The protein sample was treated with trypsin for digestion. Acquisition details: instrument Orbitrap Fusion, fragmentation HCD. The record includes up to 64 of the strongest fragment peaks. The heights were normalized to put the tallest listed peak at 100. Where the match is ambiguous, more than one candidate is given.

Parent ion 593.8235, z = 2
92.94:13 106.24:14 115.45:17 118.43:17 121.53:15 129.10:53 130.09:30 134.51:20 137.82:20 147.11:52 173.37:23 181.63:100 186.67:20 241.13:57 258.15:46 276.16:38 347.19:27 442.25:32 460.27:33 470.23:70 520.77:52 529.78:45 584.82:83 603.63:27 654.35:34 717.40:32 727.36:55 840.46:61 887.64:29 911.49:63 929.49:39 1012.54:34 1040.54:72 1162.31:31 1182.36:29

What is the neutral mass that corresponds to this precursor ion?
1185.632 Da = 2 × (m/z − 1.00728).

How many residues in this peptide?
10 residues in total.

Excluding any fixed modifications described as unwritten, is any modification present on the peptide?
The answer is no.

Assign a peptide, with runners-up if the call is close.
TRPDKELAEK
Confidence: almost certain, 99%

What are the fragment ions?
ion	m/z
y1-H2O	129.10
y1-NH3	130.09
y1	147.11
b2-NH3	241.13
y2	276.16
y3	347.19
y4	460.27
b4	470.23
b9++	520.77
parent-H2O++	584.82
int PDKELA	654.35
b6	727.36
b7	840.46
b8	911.49
y8	929.49
a9	1012.54
b9	1040.54

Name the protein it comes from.
Protein TIC110, chloroplastic (TIC110, Q8LPR9), residues 688 to 697 (other genes whose proteins hold it: 3).

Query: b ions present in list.
b4, b6, b7, b8 and b9.

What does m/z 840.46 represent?
It is b7 at m/z 840.46: the first 7 residues (TRPDKEL), charge 1+.

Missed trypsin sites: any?
1 missed: after K5.